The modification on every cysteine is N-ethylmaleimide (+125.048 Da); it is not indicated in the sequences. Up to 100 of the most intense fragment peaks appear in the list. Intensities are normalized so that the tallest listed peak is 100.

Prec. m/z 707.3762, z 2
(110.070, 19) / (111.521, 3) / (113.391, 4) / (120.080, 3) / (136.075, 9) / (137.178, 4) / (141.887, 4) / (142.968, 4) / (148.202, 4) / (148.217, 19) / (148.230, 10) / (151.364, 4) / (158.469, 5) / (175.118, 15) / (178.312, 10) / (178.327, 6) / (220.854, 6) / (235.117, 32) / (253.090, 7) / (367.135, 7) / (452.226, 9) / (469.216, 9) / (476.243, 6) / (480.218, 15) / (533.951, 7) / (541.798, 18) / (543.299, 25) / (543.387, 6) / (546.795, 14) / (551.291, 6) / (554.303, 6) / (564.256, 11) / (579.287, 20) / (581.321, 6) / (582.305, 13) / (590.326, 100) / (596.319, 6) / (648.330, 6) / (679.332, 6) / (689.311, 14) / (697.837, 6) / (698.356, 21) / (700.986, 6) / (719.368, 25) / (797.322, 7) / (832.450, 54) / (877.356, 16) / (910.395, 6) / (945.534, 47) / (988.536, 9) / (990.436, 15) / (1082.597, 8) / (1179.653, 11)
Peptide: YAPHLIATASVDR (50%); or YAPHLLATASVDR (50%)
Leucine and isoleucine cannot be told apart here.
Peak annotations for the leading candidate:
590.326,y11^2
832.450,y8
945.534,y9
235.117,int. PH
719.368,y7
110.070,Imm-H
541.798,y10^2
175.118,y1
582.305,b5
1179.653,y11
136.075,Imm-Y
469.216,b4
1082.597,y10
554.303,a5
648.330,y6
581.321,y11-18^2
476.243,y4

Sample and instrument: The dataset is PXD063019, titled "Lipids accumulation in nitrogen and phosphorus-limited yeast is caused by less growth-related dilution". The study's record names Yarrowia lipolytica and Rhodotorula toruloides. The sample: strain: IFO0880; material: cells; method: label-free data-dependent acquisition, Orbitrap Fusion Lumos. The enzyme used for digestion was trypsin. Fragmentation = HCD.